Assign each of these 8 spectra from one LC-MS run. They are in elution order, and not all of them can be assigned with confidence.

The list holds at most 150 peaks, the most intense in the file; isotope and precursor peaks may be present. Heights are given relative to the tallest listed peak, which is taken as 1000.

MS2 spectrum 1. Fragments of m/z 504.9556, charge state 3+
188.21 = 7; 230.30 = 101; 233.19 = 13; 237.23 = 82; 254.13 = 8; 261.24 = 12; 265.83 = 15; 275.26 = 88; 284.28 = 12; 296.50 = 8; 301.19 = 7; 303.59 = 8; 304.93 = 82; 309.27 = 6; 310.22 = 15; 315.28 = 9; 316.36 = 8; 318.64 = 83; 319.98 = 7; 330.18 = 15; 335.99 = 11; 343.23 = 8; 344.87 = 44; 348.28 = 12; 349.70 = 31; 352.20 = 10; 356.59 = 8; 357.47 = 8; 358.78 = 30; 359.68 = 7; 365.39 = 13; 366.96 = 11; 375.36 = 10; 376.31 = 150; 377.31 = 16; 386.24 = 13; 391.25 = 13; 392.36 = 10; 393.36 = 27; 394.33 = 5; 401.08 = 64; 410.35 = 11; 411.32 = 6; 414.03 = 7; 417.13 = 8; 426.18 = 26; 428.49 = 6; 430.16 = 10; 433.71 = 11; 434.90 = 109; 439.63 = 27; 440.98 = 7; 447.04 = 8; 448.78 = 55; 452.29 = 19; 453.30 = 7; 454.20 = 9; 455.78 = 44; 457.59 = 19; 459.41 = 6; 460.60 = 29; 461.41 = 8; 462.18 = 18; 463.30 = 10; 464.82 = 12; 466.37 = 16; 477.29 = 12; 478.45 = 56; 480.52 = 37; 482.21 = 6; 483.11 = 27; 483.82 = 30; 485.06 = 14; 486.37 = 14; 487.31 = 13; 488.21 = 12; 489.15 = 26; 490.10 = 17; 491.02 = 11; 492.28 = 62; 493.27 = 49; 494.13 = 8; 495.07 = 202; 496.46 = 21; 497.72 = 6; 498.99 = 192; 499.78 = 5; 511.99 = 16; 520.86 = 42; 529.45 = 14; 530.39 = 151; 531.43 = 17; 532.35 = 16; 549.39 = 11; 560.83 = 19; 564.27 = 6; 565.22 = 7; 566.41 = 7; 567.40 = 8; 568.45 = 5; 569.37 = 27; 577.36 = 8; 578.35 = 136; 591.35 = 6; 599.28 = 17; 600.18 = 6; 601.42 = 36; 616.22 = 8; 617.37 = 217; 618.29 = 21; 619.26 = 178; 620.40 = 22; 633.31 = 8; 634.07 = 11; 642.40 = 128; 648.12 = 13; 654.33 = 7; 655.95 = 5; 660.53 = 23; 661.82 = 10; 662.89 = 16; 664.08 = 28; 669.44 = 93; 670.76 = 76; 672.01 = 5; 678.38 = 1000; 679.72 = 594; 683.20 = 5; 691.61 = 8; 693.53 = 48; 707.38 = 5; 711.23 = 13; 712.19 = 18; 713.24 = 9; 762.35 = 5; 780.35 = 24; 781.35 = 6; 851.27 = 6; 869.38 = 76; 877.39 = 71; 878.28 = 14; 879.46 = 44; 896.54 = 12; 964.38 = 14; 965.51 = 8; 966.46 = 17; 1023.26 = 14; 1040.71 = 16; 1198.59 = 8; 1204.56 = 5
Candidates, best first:
* [TMT6plex]-YRSPYSGPK[TMT6plex]	99%
Precursor mass error: -3.5 ppm | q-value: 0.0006 | Precursor neutral mass: 1511.845 Da
Explained peaks:
237.23,y2^2+
275.26,b2^2+
318.64,b3^2+
376.31,y1
377.31,y1 iso1
393.36,b1
394.33,b1 iso1
448.78,b5^2+
492.28,b6^2+
498.99,parent-H2O^3+
520.86,b7^2+
530.39,y3
531.43,y3 iso1
569.37,b8^2+
617.37,y4
619.26,b3-NH3
620.40,b3-NH3 iso1
780.35,y5
781.35,y5 iso1
877.39,y6
878.28,y6 iso1
879.46,b5-NH3

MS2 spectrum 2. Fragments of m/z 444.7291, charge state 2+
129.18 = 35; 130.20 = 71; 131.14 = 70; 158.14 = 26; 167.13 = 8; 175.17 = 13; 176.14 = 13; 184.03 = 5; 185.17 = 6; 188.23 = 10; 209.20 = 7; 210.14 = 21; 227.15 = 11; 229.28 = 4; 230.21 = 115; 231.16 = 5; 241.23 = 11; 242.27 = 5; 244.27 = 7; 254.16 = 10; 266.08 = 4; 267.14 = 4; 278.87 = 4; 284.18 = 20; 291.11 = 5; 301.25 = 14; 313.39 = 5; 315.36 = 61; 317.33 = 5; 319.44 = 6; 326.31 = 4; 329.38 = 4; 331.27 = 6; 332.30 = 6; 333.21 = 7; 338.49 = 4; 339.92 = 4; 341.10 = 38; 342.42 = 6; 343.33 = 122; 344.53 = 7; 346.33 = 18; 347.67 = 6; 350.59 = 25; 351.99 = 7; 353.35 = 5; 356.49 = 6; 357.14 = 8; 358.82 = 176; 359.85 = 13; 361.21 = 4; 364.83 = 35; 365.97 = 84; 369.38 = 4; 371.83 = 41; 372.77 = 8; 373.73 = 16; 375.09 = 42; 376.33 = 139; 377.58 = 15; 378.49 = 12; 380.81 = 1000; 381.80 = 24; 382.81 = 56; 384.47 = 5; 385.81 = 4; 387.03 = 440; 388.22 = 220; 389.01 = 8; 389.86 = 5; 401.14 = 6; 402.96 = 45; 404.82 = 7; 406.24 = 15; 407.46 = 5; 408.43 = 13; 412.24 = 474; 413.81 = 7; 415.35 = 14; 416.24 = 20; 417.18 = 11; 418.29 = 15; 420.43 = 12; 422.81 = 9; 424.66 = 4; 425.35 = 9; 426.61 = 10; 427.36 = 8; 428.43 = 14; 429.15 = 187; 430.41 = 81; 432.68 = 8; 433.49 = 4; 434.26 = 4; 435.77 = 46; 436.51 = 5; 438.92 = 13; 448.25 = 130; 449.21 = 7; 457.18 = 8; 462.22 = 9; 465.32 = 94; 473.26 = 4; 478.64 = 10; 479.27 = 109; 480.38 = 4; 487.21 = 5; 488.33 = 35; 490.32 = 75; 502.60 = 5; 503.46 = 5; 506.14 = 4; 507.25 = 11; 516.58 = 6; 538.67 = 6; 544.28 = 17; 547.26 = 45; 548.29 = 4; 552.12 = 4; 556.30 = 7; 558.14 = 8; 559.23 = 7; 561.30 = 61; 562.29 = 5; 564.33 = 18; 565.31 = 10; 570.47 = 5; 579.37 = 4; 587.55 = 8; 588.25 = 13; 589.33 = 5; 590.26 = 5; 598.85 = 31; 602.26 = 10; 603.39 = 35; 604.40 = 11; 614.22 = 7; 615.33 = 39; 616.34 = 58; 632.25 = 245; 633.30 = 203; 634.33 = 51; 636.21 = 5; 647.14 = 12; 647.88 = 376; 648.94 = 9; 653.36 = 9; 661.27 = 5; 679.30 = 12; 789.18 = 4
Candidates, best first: no confident match
Precursor neutral mass: 887.444 Da

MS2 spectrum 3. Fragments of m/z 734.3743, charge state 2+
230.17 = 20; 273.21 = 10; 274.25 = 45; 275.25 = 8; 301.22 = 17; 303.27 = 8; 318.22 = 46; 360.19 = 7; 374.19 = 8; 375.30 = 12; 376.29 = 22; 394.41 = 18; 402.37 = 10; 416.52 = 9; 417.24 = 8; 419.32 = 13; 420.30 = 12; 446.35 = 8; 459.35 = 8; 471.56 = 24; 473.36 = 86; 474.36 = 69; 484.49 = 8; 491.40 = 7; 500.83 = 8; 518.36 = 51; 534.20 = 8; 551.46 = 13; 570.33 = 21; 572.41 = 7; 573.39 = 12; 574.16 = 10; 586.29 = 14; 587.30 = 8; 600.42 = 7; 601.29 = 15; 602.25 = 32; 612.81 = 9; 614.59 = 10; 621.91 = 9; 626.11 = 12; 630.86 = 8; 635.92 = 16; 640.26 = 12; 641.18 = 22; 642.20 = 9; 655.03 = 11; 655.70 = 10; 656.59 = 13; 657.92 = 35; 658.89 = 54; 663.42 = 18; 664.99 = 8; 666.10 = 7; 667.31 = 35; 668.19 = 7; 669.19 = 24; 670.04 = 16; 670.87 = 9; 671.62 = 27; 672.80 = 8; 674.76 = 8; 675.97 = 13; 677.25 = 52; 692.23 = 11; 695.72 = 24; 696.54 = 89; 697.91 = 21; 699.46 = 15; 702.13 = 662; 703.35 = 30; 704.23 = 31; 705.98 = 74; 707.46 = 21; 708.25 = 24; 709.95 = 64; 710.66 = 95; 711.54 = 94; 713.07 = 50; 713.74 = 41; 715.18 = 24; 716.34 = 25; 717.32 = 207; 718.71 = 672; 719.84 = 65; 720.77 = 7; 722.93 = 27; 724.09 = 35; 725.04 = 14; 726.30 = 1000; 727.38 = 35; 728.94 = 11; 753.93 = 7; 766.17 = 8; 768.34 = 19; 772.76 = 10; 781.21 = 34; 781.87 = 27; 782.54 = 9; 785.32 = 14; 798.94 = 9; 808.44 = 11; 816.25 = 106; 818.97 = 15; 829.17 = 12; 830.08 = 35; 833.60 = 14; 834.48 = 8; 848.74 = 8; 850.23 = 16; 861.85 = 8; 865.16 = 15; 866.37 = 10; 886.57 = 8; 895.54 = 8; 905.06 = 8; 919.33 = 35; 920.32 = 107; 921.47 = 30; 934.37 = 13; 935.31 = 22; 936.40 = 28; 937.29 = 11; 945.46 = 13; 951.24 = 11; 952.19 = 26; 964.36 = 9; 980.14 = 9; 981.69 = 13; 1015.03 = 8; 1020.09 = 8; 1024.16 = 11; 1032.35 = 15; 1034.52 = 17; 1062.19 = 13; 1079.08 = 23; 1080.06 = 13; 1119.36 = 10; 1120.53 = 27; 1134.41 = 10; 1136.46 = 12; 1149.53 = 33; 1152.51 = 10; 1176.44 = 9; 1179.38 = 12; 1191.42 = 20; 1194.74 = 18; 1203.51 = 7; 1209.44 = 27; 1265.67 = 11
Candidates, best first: unassigned
Precursor neutral mass: 1466.734 Da

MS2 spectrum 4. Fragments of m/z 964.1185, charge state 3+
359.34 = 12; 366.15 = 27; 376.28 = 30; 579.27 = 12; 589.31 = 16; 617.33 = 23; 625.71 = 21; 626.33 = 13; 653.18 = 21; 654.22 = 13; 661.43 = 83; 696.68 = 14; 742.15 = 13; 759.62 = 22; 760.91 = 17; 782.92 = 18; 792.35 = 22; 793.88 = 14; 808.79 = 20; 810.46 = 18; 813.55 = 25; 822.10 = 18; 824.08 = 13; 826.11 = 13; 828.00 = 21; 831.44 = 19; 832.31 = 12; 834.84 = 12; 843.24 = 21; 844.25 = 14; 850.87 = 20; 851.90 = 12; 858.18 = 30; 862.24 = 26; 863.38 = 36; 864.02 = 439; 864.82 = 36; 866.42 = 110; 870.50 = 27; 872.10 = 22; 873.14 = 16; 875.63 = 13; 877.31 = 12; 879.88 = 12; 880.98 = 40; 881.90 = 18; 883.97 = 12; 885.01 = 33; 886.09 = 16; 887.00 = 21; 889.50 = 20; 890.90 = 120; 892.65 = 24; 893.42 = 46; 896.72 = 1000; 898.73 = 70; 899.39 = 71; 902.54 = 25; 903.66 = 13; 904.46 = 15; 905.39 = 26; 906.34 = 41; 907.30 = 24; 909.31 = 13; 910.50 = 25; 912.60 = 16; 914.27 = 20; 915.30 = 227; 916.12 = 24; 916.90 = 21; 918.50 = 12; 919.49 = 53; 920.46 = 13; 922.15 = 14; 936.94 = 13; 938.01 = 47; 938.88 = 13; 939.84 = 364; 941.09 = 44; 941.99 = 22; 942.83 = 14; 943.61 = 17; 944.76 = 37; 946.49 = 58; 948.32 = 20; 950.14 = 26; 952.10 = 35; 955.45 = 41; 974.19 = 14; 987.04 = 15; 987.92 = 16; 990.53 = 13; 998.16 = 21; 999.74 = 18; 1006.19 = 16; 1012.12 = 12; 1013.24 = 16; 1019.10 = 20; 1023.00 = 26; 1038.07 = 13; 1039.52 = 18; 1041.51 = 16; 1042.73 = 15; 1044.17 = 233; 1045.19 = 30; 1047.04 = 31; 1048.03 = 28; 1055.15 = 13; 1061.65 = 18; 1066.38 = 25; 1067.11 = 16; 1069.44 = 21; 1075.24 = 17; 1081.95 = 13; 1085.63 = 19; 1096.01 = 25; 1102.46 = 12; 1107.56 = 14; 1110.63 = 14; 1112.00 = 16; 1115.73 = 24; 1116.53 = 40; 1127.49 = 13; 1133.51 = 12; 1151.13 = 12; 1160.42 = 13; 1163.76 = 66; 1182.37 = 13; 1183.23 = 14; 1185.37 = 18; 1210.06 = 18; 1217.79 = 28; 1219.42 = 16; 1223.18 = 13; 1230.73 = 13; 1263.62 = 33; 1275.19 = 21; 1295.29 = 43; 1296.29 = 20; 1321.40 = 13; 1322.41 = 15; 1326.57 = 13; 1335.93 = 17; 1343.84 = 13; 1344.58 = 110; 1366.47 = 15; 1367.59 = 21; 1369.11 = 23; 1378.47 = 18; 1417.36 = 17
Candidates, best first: no reliable match
Precursor neutral mass: 2889.334 Da

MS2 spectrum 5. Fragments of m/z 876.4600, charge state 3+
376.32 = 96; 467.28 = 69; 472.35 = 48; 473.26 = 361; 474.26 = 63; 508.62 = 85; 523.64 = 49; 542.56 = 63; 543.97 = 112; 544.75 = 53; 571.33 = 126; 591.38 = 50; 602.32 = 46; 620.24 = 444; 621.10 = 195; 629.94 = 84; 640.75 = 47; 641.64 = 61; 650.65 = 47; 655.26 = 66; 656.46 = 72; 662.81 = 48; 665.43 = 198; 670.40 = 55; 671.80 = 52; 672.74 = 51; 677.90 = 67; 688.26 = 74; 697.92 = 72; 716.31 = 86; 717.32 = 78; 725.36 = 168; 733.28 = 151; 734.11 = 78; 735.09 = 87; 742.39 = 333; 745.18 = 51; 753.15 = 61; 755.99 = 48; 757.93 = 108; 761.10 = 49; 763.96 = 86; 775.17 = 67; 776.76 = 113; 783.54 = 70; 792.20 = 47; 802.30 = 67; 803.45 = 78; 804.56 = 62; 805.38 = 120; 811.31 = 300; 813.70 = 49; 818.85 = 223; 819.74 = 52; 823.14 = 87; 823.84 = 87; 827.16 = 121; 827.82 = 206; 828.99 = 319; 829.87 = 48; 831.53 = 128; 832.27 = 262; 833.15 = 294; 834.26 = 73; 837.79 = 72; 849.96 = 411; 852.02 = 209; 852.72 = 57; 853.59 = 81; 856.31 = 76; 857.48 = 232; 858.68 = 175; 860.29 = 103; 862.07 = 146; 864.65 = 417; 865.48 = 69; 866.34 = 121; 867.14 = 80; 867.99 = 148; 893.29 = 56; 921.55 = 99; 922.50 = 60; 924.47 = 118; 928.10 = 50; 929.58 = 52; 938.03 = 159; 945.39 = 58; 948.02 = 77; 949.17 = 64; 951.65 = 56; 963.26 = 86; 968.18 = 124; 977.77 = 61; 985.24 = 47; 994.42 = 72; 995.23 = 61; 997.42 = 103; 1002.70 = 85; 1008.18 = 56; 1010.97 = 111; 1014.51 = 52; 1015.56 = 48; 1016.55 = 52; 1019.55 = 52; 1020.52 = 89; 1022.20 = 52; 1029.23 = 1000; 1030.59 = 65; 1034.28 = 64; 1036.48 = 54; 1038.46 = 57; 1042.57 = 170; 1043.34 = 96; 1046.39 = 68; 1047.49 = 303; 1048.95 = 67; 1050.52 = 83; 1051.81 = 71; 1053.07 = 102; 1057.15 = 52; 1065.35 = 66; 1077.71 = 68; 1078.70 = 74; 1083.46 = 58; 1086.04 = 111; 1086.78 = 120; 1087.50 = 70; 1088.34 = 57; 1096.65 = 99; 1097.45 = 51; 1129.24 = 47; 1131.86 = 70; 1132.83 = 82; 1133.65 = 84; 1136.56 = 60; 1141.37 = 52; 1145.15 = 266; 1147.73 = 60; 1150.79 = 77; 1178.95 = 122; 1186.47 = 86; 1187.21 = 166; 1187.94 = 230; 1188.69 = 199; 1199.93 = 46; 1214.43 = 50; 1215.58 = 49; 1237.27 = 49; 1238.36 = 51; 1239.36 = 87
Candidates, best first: no reliable match
Precursor neutral mass: 2626.358 Da

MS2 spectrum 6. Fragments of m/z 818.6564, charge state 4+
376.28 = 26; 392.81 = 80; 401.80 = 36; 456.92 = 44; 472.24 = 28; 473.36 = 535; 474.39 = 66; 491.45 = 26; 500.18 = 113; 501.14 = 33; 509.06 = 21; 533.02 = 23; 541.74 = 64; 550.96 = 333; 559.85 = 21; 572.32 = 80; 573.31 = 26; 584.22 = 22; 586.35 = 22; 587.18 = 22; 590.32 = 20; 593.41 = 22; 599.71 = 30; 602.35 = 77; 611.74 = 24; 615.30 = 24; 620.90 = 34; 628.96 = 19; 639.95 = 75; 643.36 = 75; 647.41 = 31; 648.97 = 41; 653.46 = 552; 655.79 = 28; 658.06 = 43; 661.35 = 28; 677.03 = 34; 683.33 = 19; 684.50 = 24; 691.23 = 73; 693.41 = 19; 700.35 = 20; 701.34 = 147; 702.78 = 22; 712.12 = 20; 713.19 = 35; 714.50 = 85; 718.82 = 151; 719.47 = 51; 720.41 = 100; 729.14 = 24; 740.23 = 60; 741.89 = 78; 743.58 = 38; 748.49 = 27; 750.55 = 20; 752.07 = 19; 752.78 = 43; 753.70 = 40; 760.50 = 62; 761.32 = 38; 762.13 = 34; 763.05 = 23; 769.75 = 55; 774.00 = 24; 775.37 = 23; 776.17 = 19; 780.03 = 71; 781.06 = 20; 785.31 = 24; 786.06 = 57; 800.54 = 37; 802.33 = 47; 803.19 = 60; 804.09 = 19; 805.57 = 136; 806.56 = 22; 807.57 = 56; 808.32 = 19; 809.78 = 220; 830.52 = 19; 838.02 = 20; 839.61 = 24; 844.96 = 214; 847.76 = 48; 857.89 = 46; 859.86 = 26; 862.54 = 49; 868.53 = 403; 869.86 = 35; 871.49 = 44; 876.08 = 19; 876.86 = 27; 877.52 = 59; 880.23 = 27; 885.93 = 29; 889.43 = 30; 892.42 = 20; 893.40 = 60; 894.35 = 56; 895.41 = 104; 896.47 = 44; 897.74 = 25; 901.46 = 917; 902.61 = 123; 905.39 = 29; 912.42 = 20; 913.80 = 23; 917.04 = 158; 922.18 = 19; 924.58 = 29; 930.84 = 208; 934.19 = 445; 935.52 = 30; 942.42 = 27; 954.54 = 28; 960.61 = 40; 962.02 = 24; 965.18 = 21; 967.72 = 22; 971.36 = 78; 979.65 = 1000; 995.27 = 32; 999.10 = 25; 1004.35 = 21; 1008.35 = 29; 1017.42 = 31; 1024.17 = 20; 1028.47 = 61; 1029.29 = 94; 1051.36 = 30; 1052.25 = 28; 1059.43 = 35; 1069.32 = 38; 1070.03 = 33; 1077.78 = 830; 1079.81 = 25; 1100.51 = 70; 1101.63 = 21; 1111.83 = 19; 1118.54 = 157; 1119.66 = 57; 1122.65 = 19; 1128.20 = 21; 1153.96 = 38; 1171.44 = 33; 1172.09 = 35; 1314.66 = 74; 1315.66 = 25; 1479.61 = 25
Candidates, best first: not identified
Precursor neutral mass: 3270.596 Da

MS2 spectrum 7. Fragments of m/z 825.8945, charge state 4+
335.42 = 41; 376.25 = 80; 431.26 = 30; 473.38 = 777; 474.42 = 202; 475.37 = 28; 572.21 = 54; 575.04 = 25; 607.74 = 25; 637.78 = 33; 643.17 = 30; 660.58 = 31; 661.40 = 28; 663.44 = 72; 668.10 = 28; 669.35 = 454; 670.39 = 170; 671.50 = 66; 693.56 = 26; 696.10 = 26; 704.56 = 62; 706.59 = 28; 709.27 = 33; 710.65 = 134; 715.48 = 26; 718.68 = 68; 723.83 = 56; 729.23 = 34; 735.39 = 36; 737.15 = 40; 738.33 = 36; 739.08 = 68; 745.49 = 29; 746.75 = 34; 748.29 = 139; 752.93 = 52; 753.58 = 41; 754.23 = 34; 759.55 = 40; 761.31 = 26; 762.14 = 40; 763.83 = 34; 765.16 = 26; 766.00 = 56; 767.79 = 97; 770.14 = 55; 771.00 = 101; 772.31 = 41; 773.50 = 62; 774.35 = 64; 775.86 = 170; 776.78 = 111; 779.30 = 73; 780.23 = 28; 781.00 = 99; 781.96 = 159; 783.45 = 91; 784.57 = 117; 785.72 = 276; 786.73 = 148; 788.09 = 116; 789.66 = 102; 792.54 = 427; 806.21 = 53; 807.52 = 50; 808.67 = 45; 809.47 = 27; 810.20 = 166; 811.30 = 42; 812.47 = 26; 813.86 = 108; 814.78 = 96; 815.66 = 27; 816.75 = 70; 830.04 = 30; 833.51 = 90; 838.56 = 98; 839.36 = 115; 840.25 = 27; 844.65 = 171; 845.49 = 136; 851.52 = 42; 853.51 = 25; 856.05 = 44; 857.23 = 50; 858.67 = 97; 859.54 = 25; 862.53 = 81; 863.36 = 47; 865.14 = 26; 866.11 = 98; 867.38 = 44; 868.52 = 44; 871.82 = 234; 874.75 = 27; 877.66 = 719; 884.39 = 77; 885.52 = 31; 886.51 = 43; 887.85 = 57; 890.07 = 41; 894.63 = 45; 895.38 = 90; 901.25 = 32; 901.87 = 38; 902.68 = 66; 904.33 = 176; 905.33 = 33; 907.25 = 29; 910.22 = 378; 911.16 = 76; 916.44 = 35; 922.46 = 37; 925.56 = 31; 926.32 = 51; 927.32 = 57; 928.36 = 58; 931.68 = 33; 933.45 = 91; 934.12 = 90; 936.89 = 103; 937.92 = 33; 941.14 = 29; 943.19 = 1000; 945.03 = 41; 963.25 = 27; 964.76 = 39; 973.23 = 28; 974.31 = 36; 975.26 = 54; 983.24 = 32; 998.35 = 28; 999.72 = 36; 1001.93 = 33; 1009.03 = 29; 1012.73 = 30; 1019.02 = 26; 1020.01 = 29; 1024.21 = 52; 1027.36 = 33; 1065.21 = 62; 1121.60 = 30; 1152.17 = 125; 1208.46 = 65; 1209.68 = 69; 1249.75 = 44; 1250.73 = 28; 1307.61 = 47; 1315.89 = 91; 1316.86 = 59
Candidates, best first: no peptide assigned
Precursor neutral mass: 3299.549 Da

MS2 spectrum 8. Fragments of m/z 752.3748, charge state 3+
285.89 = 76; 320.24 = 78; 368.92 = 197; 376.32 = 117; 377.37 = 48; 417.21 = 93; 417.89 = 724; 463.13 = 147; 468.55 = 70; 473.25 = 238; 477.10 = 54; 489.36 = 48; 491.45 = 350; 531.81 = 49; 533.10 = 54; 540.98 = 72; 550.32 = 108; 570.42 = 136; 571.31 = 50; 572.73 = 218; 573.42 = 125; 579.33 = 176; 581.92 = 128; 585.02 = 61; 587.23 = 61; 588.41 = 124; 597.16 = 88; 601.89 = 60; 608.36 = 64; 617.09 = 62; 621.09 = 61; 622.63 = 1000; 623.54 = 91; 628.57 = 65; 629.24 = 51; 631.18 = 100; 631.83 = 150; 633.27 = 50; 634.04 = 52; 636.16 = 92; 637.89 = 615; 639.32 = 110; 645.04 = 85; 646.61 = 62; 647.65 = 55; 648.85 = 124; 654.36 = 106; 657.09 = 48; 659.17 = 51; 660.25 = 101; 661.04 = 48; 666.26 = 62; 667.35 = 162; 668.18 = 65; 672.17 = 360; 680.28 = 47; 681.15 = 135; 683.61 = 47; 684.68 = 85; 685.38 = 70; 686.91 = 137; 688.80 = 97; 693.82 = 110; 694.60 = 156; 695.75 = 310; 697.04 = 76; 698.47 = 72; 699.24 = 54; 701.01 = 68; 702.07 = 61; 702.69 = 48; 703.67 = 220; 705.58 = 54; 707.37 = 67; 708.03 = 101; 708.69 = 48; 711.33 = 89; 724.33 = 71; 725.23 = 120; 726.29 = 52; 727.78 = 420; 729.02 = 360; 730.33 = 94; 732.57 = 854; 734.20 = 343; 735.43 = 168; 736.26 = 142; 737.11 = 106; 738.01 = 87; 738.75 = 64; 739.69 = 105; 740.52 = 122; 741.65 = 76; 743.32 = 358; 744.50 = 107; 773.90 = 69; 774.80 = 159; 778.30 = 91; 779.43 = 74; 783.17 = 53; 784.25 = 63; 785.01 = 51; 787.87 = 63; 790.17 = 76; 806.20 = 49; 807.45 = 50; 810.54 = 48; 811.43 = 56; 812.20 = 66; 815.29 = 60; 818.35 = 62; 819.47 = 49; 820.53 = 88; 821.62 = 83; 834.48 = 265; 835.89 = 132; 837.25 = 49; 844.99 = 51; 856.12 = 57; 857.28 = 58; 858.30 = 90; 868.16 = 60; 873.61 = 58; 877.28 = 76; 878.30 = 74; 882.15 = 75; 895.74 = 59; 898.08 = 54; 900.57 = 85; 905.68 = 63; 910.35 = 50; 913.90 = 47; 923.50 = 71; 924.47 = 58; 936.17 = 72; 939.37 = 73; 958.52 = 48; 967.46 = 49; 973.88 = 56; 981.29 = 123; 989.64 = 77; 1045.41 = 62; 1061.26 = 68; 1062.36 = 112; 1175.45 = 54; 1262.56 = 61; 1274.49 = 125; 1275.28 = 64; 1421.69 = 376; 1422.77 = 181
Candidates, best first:
* [TMT6plex]-NSLEDNSWVFPS[Phospho]PPK[TMT6plex]	99%
Precursor mass error: -2.3 ppm | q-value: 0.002 | Precursor neutral mass: 2254.103 Da
Explained peaks:
376.32,y1
417.89,y5^2+
473.25,y2
491.45,y6^2+
570.42,y3
571.31,y3 iso1
579.33,b8-H2O^2+
588.41,b8^2+
637.89,b9^2+
639.32,y4-H3PO4
711.33,b10^2+
734.20,y10^2+
834.48,y5
981.29,y6
1175.45,b8
1274.49,b9
1421.69,b10
1422.77,b10 iso1

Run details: Biological source: Homo sapiens. The sample was digested using trypsin. Acquisition: CID on Orbitrap Fusion Lumos. Expect fragment mass errors of up to 0.5 m/z.